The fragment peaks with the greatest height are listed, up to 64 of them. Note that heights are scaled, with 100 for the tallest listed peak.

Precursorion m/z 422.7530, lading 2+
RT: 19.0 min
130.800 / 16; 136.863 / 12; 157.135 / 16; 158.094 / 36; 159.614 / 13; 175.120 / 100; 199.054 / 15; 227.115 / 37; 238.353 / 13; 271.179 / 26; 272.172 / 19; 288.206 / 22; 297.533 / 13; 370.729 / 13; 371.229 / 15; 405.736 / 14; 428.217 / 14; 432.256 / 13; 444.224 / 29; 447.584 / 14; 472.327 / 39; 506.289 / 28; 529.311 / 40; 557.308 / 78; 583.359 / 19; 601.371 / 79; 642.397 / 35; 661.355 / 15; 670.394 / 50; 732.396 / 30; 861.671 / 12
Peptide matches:
1. SREAILR [fairly high, 95%]
Calculated mass: 843.4926 Da; Share of listed intensity explained: 69%; Bond coverage: 5 of 6
Peak annotations: 175.120 y1 | 601.371 y5 | 557.308 b5 | 670.394 b6 | 529.311 a5 | 472.327 y4 | 227.115 b2-17 | 158.094 y1-17 | 642.397 a6 | 444.224 b4 | 271.179 y2-17 | 288.206 y2 | 583.359 y5-18 | 370.729 y6-17^2

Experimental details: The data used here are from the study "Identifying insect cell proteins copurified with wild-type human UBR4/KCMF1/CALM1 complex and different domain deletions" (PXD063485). Sample source (organism): Trichoplusia ni. Sample conditions: strain: High Five cells; material: purified recombinant human UBR4/KCMF1/CALM1 complex with copurified insect proteins; extract: HisTrap affinity and size-exclusion purification. Peptides were produced with trypsin as the protease. The spectra come from Orbitrap Exploris 480, and fragmentation was by HCD.